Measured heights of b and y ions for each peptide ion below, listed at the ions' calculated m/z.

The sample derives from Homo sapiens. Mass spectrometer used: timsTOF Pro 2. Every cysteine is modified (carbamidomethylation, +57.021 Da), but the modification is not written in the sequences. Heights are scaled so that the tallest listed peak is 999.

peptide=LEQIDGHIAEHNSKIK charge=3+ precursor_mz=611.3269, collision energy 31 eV
371.193; 514 b3
520.298; 843 y9²⁺
553.777; 301 b10²⁺
588.828; 770 y10²⁺
617.339; 921 y11²⁺
674.852; 619 y12²⁺
726.426; 363 y6
731.394; 820 y13²⁺
786.892; 458 b14²⁺
795.423; 999 y14²⁺
843.434; 737 b15²⁺
859.945; 592 y15²⁺
926.505; 486 y8
1039.589; 519 y9
1572.776; 151 b14

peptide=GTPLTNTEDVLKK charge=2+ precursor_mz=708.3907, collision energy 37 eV
369.213; 589 b4
470.261; 573 b5
685.352; 953 b7
731.430; 325 y6
832.477; 426 y7
946.520; 403 y8
1028.490; 465 b10
1047.568; 643 y9
1160.652; 759 y10
1257.705; 999 y11

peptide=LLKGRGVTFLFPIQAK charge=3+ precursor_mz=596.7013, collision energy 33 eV
278.676; 926 y5²⁺
346.208; 476 y3
459.293; 271 y4
486.803; 496 b9²⁺
543.345; 854 b10²⁺
556.345; 728 y5
616.879; 780 b11²⁺
665.406; 576 b12²⁺
703.414; 119 y6
717.417; 999 y13²⁺
721.948; 754 b13²⁺
781.464; 959 y14²⁺
816.498; 284 y7
825.531; 304 b8
838.006; 589 y15²⁺
972.599; 251 b9
1085.683; 311 b10
1232.751; 609 b11

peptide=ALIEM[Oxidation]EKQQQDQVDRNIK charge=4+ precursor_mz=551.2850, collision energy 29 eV
298.213; 507 b3
427.255; 444 b4
436.751; 740 y7²⁺
494.265; 470 y8²⁺
530.341; 460 y4
558.294; 396 y9²⁺
608.306; 867 b10²⁺
622.323; 999 y10²⁺
645.368; 254 y5
686.352; 666 y11²⁺
703.333; 322 b6
744.436; 264 y6
750.400; 840 y12²⁺
814.921; 656 y13²⁺
872.495; 307 y7
888.439; 967 y14²⁺
952.960; 571 y15²⁺
987.522; 518 y8
1009.502; 396 y16²⁺
1115.580; 53 y9
1243.639; 317 y10
1371.698; 317 y11

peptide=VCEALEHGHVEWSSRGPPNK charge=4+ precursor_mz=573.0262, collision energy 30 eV
260.106; 672 b2
389.149; 433 b3
455.261; 411 y4
460.186; 255 b4
512.283; 283 y5
514.767; 738 y9²⁺
573.270; 511 b5
579.289; 133 y10²⁺
628.823; 821 y11²⁺
631.285; 361 b11²⁺
668.384; 255 y6
697.352; 694 y12²⁺
725.863; 472 y13²⁺
755.416; 377 y7
794.392; 416 y14²⁺
811.357; 411 b14²⁺
842.448; 505 y8
858.914; 616 y15²⁺
915.456; 777 y16²⁺
950.974; 672 y17²⁺
966.445; 539 b17²⁺
1015.496; 999 y18²⁺
1028.527; 78 y9
1033.452; 461 b9
1157.570; 621 y10
1256.638; 555 y11